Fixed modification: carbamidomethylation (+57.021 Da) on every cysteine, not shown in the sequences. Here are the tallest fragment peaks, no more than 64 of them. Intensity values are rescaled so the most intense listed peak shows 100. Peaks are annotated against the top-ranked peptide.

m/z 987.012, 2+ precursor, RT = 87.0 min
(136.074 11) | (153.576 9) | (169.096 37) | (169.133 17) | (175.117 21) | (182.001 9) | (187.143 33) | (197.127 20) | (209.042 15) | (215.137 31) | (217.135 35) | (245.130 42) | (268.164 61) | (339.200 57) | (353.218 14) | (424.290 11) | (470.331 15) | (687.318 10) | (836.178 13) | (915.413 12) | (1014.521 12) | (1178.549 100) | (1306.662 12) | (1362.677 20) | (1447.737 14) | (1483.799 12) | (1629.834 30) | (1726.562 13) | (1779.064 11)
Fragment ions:
ion	m/z
y1	175.117
a2	217.135
b2	245.130
internal-VPA	268.164
internal-PAVA	339.200
y10	1178.549
y12	1362.677
y15	1629.834
Peptide: MLVPAVALPEFHFSSATR (fairly high)
Mods: none | Formula: C91H141N23O24S | Calculated monoisotopic mass: 1972.0241 Da

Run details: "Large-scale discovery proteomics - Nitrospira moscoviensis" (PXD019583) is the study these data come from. Species sampled: Nitrospira moscoviensis. enzyme=trypsin. Note that the instrument was Q Exactive.